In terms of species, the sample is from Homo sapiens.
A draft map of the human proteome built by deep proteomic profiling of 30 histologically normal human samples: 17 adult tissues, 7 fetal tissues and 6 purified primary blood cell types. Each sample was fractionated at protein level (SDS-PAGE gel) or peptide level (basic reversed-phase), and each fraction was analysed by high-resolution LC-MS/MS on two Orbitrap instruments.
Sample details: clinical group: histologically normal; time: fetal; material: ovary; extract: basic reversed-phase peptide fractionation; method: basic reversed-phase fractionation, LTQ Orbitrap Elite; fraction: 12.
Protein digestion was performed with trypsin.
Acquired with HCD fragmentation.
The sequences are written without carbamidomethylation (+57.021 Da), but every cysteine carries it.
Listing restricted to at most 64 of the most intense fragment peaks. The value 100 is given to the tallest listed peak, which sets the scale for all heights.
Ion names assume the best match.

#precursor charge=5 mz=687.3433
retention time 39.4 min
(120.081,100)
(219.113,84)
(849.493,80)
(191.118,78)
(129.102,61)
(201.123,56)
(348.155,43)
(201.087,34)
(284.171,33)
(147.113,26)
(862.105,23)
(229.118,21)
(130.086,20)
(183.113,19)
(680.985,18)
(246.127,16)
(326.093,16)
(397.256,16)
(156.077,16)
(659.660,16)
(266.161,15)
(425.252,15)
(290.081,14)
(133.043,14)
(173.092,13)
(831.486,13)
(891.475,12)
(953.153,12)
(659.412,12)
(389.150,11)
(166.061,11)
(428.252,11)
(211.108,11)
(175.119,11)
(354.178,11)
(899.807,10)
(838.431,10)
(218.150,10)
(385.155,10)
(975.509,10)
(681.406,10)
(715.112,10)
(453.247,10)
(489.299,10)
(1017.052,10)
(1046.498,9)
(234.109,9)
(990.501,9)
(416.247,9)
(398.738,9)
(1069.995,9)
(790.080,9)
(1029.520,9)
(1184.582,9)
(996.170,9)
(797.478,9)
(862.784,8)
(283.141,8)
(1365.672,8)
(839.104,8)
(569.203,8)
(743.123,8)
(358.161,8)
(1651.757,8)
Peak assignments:
y1 +K 147.11
y2 +H 284.17
y3 +L 397.26
y6 +NAV 681.41
y8 +PA 849.49
y8^2 425.25
y9^2 +K 489.30
y17^2 891.48
y23^3 838.43
y24^3 +A 862.11
y25^3 +L 899.81
y26^3 +C 953.15
y27^3 +E 996.17
b2 +FA 219.11
b3 +E 348.16
b14 1651.76
y1-H2O 129.10
y1-NH3 130.09
y2-H2O 266.16
a2 191.12
internal-AE-CO 173.09
internal-LS-H2O 183.11
internal-AE 201.09
internal-LS 201.12
internal-EV-H2O 211.11
internal-EV 229.12
internal-PAN 283.14
internal-EC 290.08
internal-PANA 354.18
internal-EVE 358.16
internal-VEC 389.15
internal-PANAV 453.25
imm F 120.08
imm C(cam) 133.04
Best candidate: FAEVECLAESHQHLSKESMAGNKPANAVLHK
Match confidence: strong
Modifications: only the fixed ones | Precursor error: +2.5 ppm | Share of listed intensity explained: 74% | Source protein: Chromodomain-helicase-DNA-binding protein 4 (CHD4, Q14839) | Residues: 1822-1852 | Taxon: Homo sapiens | Precursor neutral mass: 3431.680 Da | Stretches of unproven order: F1-A2, E9-L14, S15-N22, P24-A25, N26-V28